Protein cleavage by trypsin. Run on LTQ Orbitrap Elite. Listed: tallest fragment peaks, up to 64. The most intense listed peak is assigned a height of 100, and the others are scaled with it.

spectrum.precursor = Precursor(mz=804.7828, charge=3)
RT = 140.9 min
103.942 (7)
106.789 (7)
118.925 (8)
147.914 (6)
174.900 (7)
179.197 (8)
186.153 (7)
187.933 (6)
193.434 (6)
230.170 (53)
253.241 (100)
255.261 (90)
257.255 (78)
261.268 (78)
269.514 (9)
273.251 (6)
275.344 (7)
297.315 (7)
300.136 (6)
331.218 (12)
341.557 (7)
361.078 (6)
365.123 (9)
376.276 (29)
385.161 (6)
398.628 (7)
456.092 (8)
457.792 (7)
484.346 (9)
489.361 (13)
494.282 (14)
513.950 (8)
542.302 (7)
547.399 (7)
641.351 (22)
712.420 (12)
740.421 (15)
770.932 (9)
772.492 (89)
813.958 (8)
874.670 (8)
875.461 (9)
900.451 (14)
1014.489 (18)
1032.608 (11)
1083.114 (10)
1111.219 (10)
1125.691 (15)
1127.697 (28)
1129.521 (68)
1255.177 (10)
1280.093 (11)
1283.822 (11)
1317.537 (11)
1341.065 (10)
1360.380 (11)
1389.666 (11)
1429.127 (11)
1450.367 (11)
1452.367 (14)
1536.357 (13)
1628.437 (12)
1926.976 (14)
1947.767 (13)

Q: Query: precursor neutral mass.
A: Result 2411.327 Da; calc: (m/z − 1.00728) × 3.

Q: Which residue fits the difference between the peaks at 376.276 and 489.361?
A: Difference 113.085, in line with leucine or isoleucine (L/I) (residue mass 113.084).

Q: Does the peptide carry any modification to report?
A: Yes, specifically a TMT 6/10/11-plex tag on the N-terminus, carbamidomethylation on C5, a TMT 6/10/11-plex tag on K10 and a TMT 6/10/11-plex tag on K14.

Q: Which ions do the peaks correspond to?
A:
* 376.276 = y1
* 489.361 = y2
* 772.492 = y4
* 1283.822 = y7
* 331.218 = b1
* 494.282 = b2
* 641.351 = b3
* 740.421 = b4
* 900.451 = b5
* 1014.489 = b6
* 1129.521 = b7
* 712.420 = a4
* 230.170 = tag ion

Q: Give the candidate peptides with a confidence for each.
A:
1. (tmt)-TYFVC(cam)NDPGK(tmt)PWIK(tmt): 0.99

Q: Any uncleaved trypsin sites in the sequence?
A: No, none.

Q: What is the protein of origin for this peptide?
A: Radial spoke head protein 4A (MGAL_10B056313, A0A8B6FT60), residues 244 to 257.

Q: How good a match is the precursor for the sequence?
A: Calc. m/z 804.7833, error -0.6 ppm.

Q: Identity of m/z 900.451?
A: The signal at m/z 900.451 corresponds to b5, namely the first 5 residues (TYFVC), charge 1+.